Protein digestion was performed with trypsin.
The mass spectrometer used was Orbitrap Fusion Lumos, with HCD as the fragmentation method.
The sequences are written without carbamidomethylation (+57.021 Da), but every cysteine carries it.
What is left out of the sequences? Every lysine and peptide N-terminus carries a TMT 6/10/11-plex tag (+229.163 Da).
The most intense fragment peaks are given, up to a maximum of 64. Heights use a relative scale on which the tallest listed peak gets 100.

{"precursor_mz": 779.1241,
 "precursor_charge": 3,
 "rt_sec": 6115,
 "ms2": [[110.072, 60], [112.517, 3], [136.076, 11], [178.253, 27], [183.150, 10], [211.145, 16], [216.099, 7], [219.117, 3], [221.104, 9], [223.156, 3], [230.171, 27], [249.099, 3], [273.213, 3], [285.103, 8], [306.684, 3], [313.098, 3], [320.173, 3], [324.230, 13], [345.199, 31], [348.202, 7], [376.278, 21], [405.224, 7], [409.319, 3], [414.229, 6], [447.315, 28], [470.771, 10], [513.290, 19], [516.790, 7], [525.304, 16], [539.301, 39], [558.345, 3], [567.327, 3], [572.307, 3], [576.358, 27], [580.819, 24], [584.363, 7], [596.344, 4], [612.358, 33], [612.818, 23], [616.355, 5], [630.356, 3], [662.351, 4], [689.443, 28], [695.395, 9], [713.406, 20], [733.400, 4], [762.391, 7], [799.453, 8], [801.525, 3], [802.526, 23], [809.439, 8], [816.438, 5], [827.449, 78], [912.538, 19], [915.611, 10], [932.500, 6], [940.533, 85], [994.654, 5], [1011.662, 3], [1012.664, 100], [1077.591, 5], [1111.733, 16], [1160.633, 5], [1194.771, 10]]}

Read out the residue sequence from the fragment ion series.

At charge 3+, a precursor m/z of 779.1241 gives a neutral mass of 2334.350 Da.

Start at 19.018 (water plus a proton) and follow the y series from the C-terminus:
y1 376.278: +357.260 = K(+229.16)
y2 447.315: +71.037 = A
y3 576.358: +129.043 = E
y4 689.443: +113.085 = L/I
y5 802.526: +113.083 = L/I
y6 915.611: +113.085 = L/I
y7 1012.664: +97.053 = P
y8 1111.733: +99.069 = V
MH+ - last y ion: 1223.62 = residues left unassigned

b-ion series, N-terminus onward, starting at 1.007 (a proton):
b1 345.199: +344.192 = D with the terminal +229.16
b3 513.290: +168.091 = a gap (could be A + P, in either order)
b4 612.358: +99.068 = V
b5 713.406: +101.048 = T
b6 827.449: +114.043 = N
b7 940.533: +113.084 = L/I
b8 1077.591: +137.058 = H

Across the two ladders, b 1077.591 to the complement of y 1111.733: 147.04 = M(+15.99)

That gives D[gap 168.091]VTNLHM(+15.99)VPLLLEAK; these steps do not settle the rest. L stands for leucine or isoleucine, which have the same mass.

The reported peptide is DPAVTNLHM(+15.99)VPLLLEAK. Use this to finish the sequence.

- PA: calculated 168.090, observed 168.091
Peptide mass: 2334.339 Da (calculated).

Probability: 99%
Peak identities:
  110.07 H immonium
  183.15 PL-CO internal
  211.15 PL internal
  216.10 TN internal
  230.17 cleaved tag
  285.10 HM(+15.99) internal
  324.23 PLL internal
  345.20 b1
  376.28 y1
  447.32 y2
  513.29 b3
  539.30 b8^2
  558.35 y3-H2O
  576.36 y3
  584.36 a4
  596.34 PAVTNL internal
  612.36 b4
  612.82 b9^2
  662.35 b10^2
  689.44 y4
  695.40 b5-H2O
  713.41 b5
  799.45 a6
  802.53 y5
  809.44 b6-H2O
  827.45 b6
  912.54 a7
  915.61 y6
  940.53 b7
  994.65 y7-H2O
  1012.66 y7
  1077.59 b8
  1111.73 y8
  1160.63 b9-CH4SO
  1194.77 y9-CH4SO